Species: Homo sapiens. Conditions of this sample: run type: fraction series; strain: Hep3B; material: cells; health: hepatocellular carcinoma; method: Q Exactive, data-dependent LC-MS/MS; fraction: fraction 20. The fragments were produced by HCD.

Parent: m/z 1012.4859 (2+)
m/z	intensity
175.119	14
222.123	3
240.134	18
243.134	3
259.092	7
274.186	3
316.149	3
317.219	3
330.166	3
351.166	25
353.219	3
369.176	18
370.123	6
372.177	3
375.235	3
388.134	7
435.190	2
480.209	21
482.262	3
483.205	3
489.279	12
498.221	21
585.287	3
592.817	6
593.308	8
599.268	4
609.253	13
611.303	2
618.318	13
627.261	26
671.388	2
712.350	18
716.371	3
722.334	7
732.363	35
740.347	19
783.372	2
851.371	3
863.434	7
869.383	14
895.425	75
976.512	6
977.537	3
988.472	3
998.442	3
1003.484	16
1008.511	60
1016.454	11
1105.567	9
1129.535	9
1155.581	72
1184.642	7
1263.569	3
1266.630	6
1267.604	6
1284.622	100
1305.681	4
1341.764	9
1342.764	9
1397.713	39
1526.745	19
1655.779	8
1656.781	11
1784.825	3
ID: [Gln->pyro-Glu]-QKEEEIEFLYNENTVR (confidence 0.99)
Elemental formula: C89H134N22O32
Calculated mass: 2022.9535 Da
Explained intensity: 87%
Cleavages seen: 14 of 15
Measured neutral mass: 2022.957 Da
Order not fixed by the main ion series: Q1-K2
Peak labels:
175.119	14	y1
222.123	3	b2-H2O
240.134	18	b2
243.134	3	int EI
259.092	7	int EE
274.186	3	y2
316.149	3	unknown
317.219	3	unknown
330.166	3	unknown
351.166	25	b3-H2O
353.219	3	unknown
369.176	18	b3
370.123	6	int EEE-H2O
372.177	3	int EEI
375.235	3	y3
388.134	7	int EEE
435.190	2	unknown
480.209	21	b4-H2O
482.262	3	unknown
483.205	3	unknown
489.279	12	y4
498.221	21	b4
585.287	3	unknown
592.817	6	unknown
593.308	8	unknown
599.268	4	a5
609.253	13	b5-H2O
611.303	2	unknown
618.318	13	y5
627.261	26	b5
671.388	2	unknown
712.350	18	a6
716.371	3	unknown
722.334	7	b6-H2O
732.363	35	y6
740.347	19	b6
783.372	2	unknown
851.371	3	b7-H2O
863.434	7	unknown
869.383	14	b7
895.425	75	y7
976.512	6	unknown
977.537	3	unknown
988.472	3	unknown
998.442	3	b8-H2O
1003.484	16	p-H2O(2+)
1008.511	60	y8
1016.454	11	b8
1105.567	9	unknown
1129.535	9	b9
1155.581	72	y9
1184.642	7	unknown
1263.569	3	unknown
1266.630	6	unknown
1267.604	6	y10-NH3
1284.622	100	y10
1305.681	4	unknown
1341.764	9	unknown
1342.764	9	unknown
1397.713	39	y11
1526.745	19	y12
1655.779	8	y13
1656.781	11	y13 isotope
1784.825	3	y14